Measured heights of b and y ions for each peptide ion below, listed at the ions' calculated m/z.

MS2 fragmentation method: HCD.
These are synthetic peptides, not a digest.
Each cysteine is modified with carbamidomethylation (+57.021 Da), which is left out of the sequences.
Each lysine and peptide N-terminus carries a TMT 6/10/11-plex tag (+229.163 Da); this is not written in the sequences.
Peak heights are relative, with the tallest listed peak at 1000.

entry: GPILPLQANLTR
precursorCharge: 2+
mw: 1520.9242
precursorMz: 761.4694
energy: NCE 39
productMz: [175.1190, 276.1666, 287.1917, 384.2444, 389.2507, 456.7667, 497.3285, 503.2936, 513.3087, 574.3307, 610.4125, 702.3893, 707.4653, 815.4734, 820.5494, 912.5261, 948.6080, 1019.6451, 1025.6102, 1133.6880, 1138.6942, 1235.7471, 1246.7721]
y: [520, 90, 820, 120, 70, 20, 700, 50, 10, 70, 1000, 50, 30, 30, 150, 590, 80, 40, 150, 50, 30, 200, 20]
label: ["y1", "y2", "b1", "b2", "y3", "y8 2+", "b3", "y4", "y9 2+", "y5", "b4", "y6", "b5", "y7", "b6", "y8", "b7", "b8", "y9", "b9", "y10", "y11", "b10"]

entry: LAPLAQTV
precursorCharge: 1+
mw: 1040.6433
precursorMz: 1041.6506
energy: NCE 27
productMz: [343.2543, 347.1925, 414.2914, 418.2296, 511.3441, 624.4282, 628.3665, 695.4653, 699.4036, 823.5239, 924.5716]
y: [270, 30, 1000, 20, 40, 330, 520, 490, 250, 510, 280]
label: ["b1", "y3", "b2", "y4", "b3", "b4", "y6", "b5", "y7", "b6", "b7"]

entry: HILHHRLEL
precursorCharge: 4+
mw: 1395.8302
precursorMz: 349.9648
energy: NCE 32
productMz: [132.1019, 184.1182, 240.6602, 244.1569, 261.1445, 297.2023, 334.1979, 341.8769, 365.7317, 367.2291, 379.5716, 402.7274, 422.5858, 434.2612, 459.2694, 480.3132, 512.3117, 515.8115, 530.3297, 593.3973, 667.3886, 730.4562, 804.4475, 917.5316]
y: [130, 220, 20, 20, 10, 20, 120, 280, 50, 1000, 40, 190, 60, 30, 50, 540, 70, 10, 120, 360, 270, 40, 50, 10]
label: ["y1", "b1 2+", "b2 2+", "b4 3+", "y2", "b3 2+", "y5 2+", "b6 3+", "b4 2+", "b1", "b7 3+", "y6 2+", "b8 3+", "b5 2+", "y7 2+", "b2", "b6 2+", "y8 2+", "y4", "b3", "y5", "b4", "y6", "y7"]

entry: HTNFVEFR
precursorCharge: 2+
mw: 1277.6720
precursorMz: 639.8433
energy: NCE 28
productMz: [175.1190, 322.1874, 367.2291, 912.4574, 957.4991]
y: [167, 1000, 167, 167, 500]
label: ["y1", "y2", "b1", "y7", "b6"]

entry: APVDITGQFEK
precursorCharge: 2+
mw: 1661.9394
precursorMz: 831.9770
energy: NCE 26
productMz: [301.2073, 376.2757, 497.3285, 505.3183, 612.3555, 652.3867, 681.8770, 725.4395, 826.4872, 837.4668, 938.5145, 1011.5672, 1051.5985, 1166.6255, 1287.6782, 1362.7467]
y: [1000, 330, 60, 50, 810, 50, 530, 170, 60, 150, 270, 50, 810, 110, 190, 970]
label: ["b1", "y1", "b3", "y2", "b4", "y3", "y10 2+", "b5", "b6", "y5", "y6", "b8", "y7", "y8", "b10", "y10"]

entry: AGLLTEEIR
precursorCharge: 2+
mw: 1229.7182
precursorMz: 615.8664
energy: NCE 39
productMz: [175.1190, 288.2030, 301.2073, 358.2288, 417.2456, 471.3128, 546.2882, 584.3969, 647.3359, 685.4446, 760.4199, 814.4872, 873.5040, 930.5255, 943.5298, 1056.6139]
y: [570, 1000, 170, 150, 180, 340, 40, 320, 60, 220, 70, 350, 50, 210, 500, 100]
label: ["y1", "y2", "b1", "b2", "y3", "b3", "y4", "b4", "y5", "b5", "y6", "b6", "y7", "y8", "b7", "b8"]

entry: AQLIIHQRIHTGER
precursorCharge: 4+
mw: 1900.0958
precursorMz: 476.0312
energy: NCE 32
productMz: [175.1190, 300.1484, 301.2073, 361.1830, 378.5356, 397.2504, 416.2303, 429.2659, 453.2921, 453.9250, 462.2307, 480.6314, 498.7703, 517.3214, 542.3500, 567.2997, 576.3353, 595.3720, 623.8418, 651.9140, 655.4340, 680.3839, 712.3737, 720.4435, 736.9258, 768.5181]
y: [120, 10, 40, 30, 240, 20, 110, 460, 20, 30, 80, 20, 300, 20, 720, 1000, 30, 20, 950, 10, 390, 180, 30, 10, 30, 120]
label: ["y1", "y5 2+", "b1", "y3", "y9 3+", "b8 3+", "y10 3+", "b2", "b6 2+", "y11 3+", "y4", "b10 3+", "y8 2+", "b7 2+", "b3", "y9 2+", "b13 3+", "b8 2+", "y10 2+", "b9 2+", "b4", "y11 2+", "y6", "b10 2+", "y12 2+", "b5"]